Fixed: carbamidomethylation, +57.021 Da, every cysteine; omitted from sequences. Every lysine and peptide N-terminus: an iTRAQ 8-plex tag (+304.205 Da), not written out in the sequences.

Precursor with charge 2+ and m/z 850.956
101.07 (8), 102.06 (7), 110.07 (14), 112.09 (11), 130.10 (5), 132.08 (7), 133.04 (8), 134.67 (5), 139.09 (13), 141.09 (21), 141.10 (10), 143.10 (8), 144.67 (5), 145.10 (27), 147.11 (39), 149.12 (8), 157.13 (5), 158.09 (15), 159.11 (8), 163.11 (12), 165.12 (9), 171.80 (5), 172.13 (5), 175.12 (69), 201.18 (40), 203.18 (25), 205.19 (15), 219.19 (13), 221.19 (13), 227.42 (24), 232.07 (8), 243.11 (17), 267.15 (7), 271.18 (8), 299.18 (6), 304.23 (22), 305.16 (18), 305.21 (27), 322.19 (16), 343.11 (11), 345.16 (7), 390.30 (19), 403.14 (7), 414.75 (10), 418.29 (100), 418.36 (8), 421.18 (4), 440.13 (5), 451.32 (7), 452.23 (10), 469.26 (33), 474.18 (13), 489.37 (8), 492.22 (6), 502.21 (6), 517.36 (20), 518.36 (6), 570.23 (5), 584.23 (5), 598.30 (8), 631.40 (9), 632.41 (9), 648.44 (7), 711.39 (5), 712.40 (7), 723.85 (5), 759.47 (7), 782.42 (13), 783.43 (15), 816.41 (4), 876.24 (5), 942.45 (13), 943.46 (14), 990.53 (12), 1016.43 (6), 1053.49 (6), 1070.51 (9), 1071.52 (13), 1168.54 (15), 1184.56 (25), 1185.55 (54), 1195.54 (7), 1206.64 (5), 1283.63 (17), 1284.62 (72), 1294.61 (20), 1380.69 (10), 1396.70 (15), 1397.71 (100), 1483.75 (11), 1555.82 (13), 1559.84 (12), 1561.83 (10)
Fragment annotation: {"y1 +R": 175.12, "y2 +F": 322.19, "y3 +F": 469.26, "y4 +E": 598.30, "y5 +L": 711.39, "y6 +A": 782.42, "y7 +C": 942.45, "y8 +Q": 1070.51, "y9 +N": 1184.56, "y10 +V": 1283.63, "b1 +L": 418.29, "b2 +V": 517.36, "b3 +N": 631.40, "b4 +Q": 759.47, "b6 +CA": 990.53, "y1-17": 158.09, "y2-17": 305.16, "y3-17": 452.23, "y8-17": 1053.49, "a1": 390.30, "a2": 489.37, "int CAL": 345.16, "int NQC": 403.14, "Imm-Q": 101.07, "Imm-E": 102.06, "Imm-R-17": 112.09, "Imm-C(cam)": 133.04, "y7 13C": 943.46}
Potential peptides:
  LVNQCALEFFR 99%
Modified residues: only the fixed ones
Elemental formula: C70[13C]7H121N20[15N]O20S
Calculated mass: 1699.9023 Da
Neutral mass: 1699.897 Da
Order taken from the database: none

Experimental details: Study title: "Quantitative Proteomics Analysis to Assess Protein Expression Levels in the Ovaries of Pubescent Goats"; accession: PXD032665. Sampled organism(s): Capra hircus. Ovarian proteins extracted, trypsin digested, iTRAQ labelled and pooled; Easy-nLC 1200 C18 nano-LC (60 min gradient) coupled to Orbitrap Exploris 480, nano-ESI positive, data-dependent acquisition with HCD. Conditions of this sample: strain: Anhui white goat; material: ovary; itraq mix: prepubertal and pubertal ovaries. Proteins were cut into peptides with trypsin.